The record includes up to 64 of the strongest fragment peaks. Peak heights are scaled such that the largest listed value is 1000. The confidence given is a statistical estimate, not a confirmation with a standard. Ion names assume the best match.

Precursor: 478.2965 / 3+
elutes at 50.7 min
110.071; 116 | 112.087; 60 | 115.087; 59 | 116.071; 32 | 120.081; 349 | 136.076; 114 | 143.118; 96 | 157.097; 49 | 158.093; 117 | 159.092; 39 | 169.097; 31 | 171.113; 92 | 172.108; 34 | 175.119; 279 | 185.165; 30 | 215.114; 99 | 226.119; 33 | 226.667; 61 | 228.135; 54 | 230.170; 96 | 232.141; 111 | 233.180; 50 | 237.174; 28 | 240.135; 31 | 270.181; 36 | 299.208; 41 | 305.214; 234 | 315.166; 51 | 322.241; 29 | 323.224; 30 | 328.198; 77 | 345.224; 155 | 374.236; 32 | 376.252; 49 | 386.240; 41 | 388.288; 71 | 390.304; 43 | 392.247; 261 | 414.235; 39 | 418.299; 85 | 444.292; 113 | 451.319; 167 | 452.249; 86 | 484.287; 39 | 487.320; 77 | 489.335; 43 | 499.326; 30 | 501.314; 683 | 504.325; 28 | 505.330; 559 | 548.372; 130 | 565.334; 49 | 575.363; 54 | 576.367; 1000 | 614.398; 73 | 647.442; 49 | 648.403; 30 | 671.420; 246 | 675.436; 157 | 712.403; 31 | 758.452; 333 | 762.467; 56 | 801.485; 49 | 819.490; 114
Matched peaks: 112.087: immonium R-NH3; 143.118: int AV-CO; 157.097: int GV; 158.093: y1-NH3; 171.113: int AV; 175.119: y1; 215.114: y2-NH3; 228.135: int GLG; 232.141: y2; 270.181: int LGV; 305.214: intact tag; 315.166: int AVSG; 328.198: y3-NH3; 345.224: y3; 392.247: b1; 444.292: y4; 484.287: y5-NH3; 487.320: b2-H2O; 501.314: y5; 505.330: b2; 548.372: a3; 576.367: b3; 614.398: y6; 647.442: a4; 671.420: y7; 675.436: b4; 758.452: y8; 762.467: b5; 801.485: b6-H2O; 819.490: b6
Sequence: [TMTpro]-SLAVSGLGVIGR
Estimated probability: 99%
Could also be: none
Modifications: a TMTpro tag on the N-terminus
Calculated monoisotopic mass: 1431.8734 Da
Source protein: DNA topoisomerase 2-beta (TOP2B, Q02880)
Position in protein: 488-499
Organism: Homo sapiens
Order taken from the database: none

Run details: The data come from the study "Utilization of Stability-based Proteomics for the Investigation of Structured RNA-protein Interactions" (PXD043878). Sample species: Homo sapiens. Recorded for this sample: strain: LNCaP; material: nuclear lysate. Protein digestion was performed with trypsin. Which instrument and fragmentation? Orbitrap Exploris 480 and HCD.